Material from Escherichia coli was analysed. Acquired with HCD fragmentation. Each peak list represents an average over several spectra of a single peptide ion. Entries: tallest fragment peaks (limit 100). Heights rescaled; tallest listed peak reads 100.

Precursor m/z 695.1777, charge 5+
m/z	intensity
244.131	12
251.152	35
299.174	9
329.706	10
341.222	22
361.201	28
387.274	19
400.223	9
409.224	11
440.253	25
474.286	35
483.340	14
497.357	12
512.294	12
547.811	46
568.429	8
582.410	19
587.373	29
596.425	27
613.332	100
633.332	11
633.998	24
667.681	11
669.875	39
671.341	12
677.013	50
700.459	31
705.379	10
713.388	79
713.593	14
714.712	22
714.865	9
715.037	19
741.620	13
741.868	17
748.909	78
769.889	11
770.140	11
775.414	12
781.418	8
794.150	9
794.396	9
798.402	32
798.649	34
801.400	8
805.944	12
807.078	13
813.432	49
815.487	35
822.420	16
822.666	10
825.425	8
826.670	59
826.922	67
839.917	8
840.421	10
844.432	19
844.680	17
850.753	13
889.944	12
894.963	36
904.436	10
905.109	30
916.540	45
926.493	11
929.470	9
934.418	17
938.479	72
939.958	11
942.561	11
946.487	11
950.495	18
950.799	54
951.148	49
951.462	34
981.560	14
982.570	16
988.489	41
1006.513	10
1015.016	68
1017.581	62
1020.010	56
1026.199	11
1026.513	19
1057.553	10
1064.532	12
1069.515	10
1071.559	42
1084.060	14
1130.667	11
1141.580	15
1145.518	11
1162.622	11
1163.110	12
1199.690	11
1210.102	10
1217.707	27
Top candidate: LHHRPLIDSKGENISSDELISLTTDLLLWR - 99%
Explained intensity: 28%
Fragment assignments:
361.201 → y2 +WR
474.286 → y3 +L
587.373 → y4 +L
700.459 → y5 +L
815.487 → y6 +D
916.540 → y7 +T
1017.581 → y8 +T
1130.667 → y9 +L
1217.707 → y10 +S
251.152 → b2 +LH
982.570 → b8
805.944 → b14(2+)
950.495 → b17(2+) +SSD
633.998 → b17(3+)
1015.016 → b18(2+) +E
677.013 → b18(3+)
1071.559 → b19(2+) +L
714.712 → b19(3+)
781.418 → b21(3+) +IS
1199.690 → y10-H2O
1162.622 → b21-H2O(2+)
1163.110 → b21-NH3(2+)
715.037 → b19(3+) iso1